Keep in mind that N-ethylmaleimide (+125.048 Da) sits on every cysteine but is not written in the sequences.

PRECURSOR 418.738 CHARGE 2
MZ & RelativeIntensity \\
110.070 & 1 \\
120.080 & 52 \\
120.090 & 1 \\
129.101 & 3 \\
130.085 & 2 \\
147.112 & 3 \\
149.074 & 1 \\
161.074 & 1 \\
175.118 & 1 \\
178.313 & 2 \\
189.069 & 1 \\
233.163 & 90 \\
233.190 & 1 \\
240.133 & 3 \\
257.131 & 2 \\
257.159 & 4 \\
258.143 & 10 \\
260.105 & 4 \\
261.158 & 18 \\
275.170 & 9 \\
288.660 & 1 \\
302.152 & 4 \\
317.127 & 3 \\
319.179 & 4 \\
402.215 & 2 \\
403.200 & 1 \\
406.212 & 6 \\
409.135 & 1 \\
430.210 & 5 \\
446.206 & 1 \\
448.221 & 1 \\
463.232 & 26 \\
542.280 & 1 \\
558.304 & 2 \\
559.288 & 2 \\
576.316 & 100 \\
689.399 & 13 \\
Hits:
- FILGMQK (prob. 0.99)
Mods: none
Calculated mass: 835.4626 Da
Backbone bonds with an ion: 6 of 6
Order not fixed by the main ion series: none
Interpreted peaks: y1 +K (147.11), y2 +Q (275.17), y3 +M (406.21), y4 +G (463.23), y5 +L (576.32), y5^2 (288.66), y6 +I (689.40), b2 +FI (261.16), y1-H2O (129.10), y1-NH3 (130.09), y2-H2O (257.16), y2-NH3 (258.14), y4-NH3 (446.21), y5-NH3 (559.29), a2 (233.16), int. GM-CO (161.07), int. GM (189.07), int. MQ (260.11), int. LGM (302.15), int. GMQ (317.13), int. LGMQ (430.21), F immonium (120.08)

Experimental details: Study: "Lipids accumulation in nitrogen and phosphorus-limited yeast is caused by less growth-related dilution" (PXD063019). The study's record names Yarrowia lipolytica and Rhodotorula toruloides. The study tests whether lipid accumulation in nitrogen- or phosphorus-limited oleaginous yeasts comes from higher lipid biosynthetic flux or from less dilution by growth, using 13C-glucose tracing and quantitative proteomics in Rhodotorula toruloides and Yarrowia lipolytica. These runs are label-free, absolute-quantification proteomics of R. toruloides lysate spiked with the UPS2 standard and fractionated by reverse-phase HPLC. For digestion, trypsin was used. The fragmentation method was HCD.